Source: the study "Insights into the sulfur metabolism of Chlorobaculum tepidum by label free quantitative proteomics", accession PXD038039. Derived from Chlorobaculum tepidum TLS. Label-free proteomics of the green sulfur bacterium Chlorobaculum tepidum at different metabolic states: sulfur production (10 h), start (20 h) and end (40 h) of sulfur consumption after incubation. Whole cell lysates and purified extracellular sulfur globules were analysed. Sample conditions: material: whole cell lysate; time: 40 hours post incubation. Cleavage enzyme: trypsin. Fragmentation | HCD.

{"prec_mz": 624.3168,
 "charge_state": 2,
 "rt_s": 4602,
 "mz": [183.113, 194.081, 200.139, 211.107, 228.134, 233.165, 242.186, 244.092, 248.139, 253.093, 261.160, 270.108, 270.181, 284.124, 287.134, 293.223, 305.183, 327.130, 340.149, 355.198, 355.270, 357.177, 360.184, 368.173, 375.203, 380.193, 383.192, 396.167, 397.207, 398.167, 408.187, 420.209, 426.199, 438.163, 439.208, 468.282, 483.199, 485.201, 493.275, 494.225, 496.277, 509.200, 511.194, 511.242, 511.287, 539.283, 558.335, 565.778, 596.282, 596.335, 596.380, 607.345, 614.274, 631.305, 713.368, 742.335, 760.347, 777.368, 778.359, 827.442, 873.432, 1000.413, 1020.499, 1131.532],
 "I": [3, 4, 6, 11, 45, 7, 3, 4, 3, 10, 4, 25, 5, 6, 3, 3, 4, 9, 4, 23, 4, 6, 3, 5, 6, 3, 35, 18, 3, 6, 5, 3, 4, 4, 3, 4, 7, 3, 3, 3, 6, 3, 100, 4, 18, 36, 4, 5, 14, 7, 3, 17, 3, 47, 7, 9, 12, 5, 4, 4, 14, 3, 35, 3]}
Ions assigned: {"y3 +ASK": 305.183, "y4 +D": 420.209, "y6 +PN": 631.305, "y7 +E": 760.347, "y8 +I": 873.432, "y9 +F": 1020.499, "b2 +VQ": 228.134, "b3 +F": 375.203, "y6-NH3": 614.274, "y7-H2O": 742.335, "y10-NH3": 1131.532, "y10-H2O++": 565.778, "b2-NH3": 211.107, "a2": 200.139, "PND internal": 327.130, "PNDA internal": 398.167, "PNDAS internal": 485.201}
Likeliest peptide: VQFIEPNDASK
Estimated confidence: 99%
Not ruled out: none in contention
Mods: none
Chemical formula: C55H86N14O19
Calculated monoisotopic mass: 1246.6194 Da
Error: -0.3 ppm
Cleavages seen: 6 of 10
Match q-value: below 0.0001
Observed mass: 1246.619 Da
Order not shown by the fragments: V1-Q2, P6-N7, A9-K11